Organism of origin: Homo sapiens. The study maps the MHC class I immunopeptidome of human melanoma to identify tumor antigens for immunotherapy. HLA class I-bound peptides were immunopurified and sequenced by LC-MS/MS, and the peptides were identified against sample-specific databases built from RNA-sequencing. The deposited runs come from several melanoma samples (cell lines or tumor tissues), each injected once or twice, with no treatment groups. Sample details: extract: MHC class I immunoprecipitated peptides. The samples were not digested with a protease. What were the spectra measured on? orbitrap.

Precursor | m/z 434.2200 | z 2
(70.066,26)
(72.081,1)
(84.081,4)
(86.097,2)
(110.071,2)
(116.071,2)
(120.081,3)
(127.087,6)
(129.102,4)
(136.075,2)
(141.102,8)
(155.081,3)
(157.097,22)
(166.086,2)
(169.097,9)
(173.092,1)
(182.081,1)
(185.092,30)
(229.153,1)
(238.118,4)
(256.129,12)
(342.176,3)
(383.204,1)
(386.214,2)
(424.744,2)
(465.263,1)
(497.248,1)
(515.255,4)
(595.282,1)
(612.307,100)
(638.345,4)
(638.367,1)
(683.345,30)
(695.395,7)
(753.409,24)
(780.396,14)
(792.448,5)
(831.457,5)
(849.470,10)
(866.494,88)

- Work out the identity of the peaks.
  {"116.071": "y1", "173.092": "y2", "386.214": "y4", "515.255": "y5", "612.307": "y6", "683.345": "y7", "342.176": "y7++", "780.396": "y8", "185.092": "b2", "256.129": "b3", "155.081": "y2-H2O", "497.248": "y5-H2O", "595.282": "y6-NH3", "238.118": "b3-H2O", "157.097": "a2", "141.102": "int. PA-CO", "169.097": "int. PA", "383.204": "int. PER", "70.066": "imm(P)"}

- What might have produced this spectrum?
    SPAPERGGP - very strong, 99%